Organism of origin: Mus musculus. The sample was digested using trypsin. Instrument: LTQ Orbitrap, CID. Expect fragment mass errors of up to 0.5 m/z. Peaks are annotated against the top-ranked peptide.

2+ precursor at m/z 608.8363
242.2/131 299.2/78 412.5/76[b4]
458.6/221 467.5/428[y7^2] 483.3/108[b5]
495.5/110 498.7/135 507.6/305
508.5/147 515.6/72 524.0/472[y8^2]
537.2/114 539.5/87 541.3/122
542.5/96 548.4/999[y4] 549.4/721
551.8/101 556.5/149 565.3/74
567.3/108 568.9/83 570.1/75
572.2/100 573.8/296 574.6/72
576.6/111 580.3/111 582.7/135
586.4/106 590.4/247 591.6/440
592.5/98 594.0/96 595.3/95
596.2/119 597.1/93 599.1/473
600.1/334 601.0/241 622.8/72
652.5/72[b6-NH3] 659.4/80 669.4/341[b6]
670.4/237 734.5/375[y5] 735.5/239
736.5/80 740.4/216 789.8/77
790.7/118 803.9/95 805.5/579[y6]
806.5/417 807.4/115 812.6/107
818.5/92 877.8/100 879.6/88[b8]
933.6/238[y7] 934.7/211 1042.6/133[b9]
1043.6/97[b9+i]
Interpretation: LGIQAE[+57.0215]PLYR, probable
PTMs: carbamidomethylation on E6
Calculated mass: 1215.6612 Da
Bonds covered: 7 of 9
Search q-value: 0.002
Taxon: Mus musculus
Residues the ladder does not order: L1-G2, P7-L8